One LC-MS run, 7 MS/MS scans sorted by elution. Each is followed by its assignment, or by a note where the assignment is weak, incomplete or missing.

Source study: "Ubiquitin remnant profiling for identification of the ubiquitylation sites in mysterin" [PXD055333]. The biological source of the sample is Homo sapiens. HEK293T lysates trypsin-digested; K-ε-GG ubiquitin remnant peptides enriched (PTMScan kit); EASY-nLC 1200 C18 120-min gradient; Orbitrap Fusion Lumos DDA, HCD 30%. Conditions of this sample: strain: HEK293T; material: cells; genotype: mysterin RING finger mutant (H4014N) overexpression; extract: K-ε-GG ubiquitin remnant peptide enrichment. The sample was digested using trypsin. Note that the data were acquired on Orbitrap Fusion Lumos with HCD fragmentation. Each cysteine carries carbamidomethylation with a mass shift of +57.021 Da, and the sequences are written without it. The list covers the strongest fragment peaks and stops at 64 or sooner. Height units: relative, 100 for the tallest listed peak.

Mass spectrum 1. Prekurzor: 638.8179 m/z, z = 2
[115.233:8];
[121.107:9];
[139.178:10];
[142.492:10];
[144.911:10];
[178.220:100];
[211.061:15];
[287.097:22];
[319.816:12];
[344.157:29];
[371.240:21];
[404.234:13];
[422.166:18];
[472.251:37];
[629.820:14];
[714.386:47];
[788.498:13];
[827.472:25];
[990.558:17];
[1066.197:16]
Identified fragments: 344.157 (y(5)); 472.251 (y(6)); 714.386 (y(7)); 827.472 (y(8)); 287.097 (b(4)); 629.820 (prec-H2O(2+))
Peptide call: GGGDYLK[GG]KPGGGG
Match probability: 85%
Other possibilities: GGGDYLKK[GG]PGGGG (5%)
The fragments leave the site open.

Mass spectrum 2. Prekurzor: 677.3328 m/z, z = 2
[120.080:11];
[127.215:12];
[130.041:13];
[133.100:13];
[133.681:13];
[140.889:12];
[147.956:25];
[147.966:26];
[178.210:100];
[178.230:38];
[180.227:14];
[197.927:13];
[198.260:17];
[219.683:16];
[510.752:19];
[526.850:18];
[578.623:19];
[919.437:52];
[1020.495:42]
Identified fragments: 919.437 (y(7)); 1020.495 (y(8)); 510.752 (y(8)(2+)); 120.080 (Imm-F)
Peptide call: VSFTGK[GG]QGEMR
Match probability: 60%
Other possibilities: another sequence or form (40%)

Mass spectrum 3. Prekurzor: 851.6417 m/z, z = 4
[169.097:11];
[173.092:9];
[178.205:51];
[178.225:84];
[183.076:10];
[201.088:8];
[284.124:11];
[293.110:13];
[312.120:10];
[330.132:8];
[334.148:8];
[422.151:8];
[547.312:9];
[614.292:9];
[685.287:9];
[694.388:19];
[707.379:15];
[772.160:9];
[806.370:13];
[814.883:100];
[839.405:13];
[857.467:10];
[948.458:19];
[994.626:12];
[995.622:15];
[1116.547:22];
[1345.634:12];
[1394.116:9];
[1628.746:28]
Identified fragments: 547.312 (y(4)); 694.388 (y(5)); 857.467 (y(6)); 1116.547 (y(9)); 1345.634 (y(11)); 1628.746 (y(14)); 814.883 (y(14)(2+)); 948.458 (y(17)(2+)); 201.088 (b(2)); 330.132 (b(3)); 614.292 (y(10)-NH3(2+)); 806.370 (y(14)-NH3(2+)); 183.076 (b(2)-H2O); 312.120 (b(3)-H2O); 173.092 (a(2)); 169.097 (internal PA); 284.124 (internal PGE)
Peptide call: EAEYEESVAKEDQPAVPGETQGDSYFTGK[GG]K
Match probability: 90%

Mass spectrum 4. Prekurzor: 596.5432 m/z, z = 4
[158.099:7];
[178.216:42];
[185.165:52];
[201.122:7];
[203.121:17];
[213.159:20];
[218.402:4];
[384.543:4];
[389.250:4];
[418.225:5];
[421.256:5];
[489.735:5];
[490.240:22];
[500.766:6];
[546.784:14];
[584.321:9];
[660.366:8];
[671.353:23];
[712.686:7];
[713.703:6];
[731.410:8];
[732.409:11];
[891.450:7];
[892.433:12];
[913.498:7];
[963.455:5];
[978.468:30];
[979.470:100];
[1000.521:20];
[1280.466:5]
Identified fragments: 421.256 (y(3)); 584.321 (y(4)); 671.353 (y(5)); 913.498 (y(6)); 1000.521 (y(7)); 500.766 (y(7)(2+)); 963.455 (y(15)(2+)); 203.121 (a(2))
Peptide call: MVQVHELSCEGISK[GG]SYVFR
Match probability: 90%

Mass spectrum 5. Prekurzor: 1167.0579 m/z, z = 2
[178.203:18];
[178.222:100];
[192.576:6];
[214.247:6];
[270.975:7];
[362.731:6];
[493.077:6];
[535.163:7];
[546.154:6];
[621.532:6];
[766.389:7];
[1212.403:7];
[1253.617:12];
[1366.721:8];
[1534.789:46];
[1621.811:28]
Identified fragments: 766.389 (y(6)); 1253.617 (y(9)); 1366.721 (y(10)); 1534.789 (y(12)); 1621.811 (y(13))
Peptide call: SVTCTYSPALNK[GG]MFCQLAK
Match probability: 90%

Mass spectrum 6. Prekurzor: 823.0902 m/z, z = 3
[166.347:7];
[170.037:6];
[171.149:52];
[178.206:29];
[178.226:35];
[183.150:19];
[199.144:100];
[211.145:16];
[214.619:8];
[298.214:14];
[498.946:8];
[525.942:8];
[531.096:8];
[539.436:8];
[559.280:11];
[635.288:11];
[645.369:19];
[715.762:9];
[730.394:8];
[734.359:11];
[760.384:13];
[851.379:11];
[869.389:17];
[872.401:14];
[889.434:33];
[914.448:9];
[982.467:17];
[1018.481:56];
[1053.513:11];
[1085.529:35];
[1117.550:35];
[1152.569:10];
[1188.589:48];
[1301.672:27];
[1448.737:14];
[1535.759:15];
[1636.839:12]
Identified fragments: 645.369 (y(4)); 889.434 (y(6)); 1018.481 (y(7)); 1117.550 (y(8)); 559.280 (y(8)(2+)); 1188.589 (y(9)); 1301.672 (y(10)); 1448.737 (y(11)); 1535.759 (y(12)); 1636.839 (y(13)); 1085.529 (y(17)(2+)); 199.144 (b(2)); 298.214 (b(3)); 872.401 (y(6)-NH3); 1152.569 (b(19)-NH3(2+)); 171.149 (a(2)); 183.150 (internal PI-CO); 211.145 (internal PI); 635.288 (internal PIYCT)
Peptide call: VVVPIYCTSFLAVEEDK[GG]QQK
Match probability: 98%

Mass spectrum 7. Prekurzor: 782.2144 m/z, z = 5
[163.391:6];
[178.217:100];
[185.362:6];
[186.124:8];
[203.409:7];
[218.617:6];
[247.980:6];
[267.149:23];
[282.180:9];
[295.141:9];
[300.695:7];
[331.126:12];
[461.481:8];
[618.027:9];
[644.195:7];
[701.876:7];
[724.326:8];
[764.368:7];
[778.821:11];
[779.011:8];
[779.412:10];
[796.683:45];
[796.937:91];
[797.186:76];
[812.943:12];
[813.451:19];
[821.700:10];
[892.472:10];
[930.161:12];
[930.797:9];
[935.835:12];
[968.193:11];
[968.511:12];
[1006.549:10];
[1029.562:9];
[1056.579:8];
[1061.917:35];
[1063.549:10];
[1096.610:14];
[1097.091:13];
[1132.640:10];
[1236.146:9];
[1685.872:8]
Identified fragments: 812.943 (y(13)(2+)); 618.027 (y(15)(3+)); 1096.610 (y(18)(2+)); 1236.146 (y(21)(2+)); 892.472 (y(23)(3+)); 968.193 (y(25)(3+)); 1029.562 (y(27)(3+)); 1061.917 (y(28)(3+)); 295.141 (b(2)); 724.326 (b(6)); 267.149 (a(2)); 778.821 (prec-NH3(5+)); 282.180 (internal PAL); 331.126 (internal TDN); 813.451 (y(13)(2+) 13C)
Peptide call: FFTDNVPALVQGFHAAPQDVKPNYLK[GG]GLSHVLNR
Match probability: 75%
Other possibilities: FFTDNVPALVQGFHAAPQDVK[GG]PNYLKGLSHVLNR (15%)
The fragments leave the site open.